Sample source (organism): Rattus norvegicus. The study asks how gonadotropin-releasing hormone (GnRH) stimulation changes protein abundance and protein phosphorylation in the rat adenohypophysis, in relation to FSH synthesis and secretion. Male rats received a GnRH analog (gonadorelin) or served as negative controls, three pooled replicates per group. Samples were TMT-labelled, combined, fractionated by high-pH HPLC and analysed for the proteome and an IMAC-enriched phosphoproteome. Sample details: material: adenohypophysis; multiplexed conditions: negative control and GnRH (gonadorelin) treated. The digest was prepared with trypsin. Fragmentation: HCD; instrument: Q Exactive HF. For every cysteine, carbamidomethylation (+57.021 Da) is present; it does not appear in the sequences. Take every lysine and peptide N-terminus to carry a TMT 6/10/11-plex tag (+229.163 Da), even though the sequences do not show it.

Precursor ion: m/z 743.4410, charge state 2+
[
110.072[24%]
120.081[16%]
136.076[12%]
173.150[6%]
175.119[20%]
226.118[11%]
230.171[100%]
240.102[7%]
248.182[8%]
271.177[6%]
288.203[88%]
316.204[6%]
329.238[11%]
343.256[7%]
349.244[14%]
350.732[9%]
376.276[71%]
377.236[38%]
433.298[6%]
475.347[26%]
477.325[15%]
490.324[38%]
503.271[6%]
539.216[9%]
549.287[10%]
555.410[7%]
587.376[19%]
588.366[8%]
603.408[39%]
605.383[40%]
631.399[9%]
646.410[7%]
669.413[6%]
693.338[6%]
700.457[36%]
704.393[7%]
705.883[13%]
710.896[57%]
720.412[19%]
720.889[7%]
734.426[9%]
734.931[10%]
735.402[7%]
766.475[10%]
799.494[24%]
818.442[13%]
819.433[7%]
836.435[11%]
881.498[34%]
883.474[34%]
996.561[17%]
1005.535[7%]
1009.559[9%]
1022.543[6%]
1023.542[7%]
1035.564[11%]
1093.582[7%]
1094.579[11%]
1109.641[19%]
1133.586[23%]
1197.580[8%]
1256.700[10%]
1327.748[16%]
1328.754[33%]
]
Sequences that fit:
1) FLLYDQTK, 99%
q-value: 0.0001; Protein's organism: Rattus norvegicus; Measured neutral mass: 1484.867 Da
Interpreted peaks:
Imm-F 120.081
Imm-Y 136.076
cleaved tag 230.171
a1 349.244
y1 376.276
b1 377.236
y2 477.325
b2 490.324
y3-H2O 587.376
b3 603.408
y3 605.383
y4 720.412
precursor-NH3^2 734.931
b4 766.475
b5 881.498
y5 883.474
y6 996.561
b6 1009.559
b7-NH3 1093.582
y7 1109.641
Another precursor seems to contribute: FGDLSSVSAIM(ox)GNPQVK (3+, m/z 742.08): y2 475.347, b3 549.287, y4 700.457, b6 836.435, b8 1022.543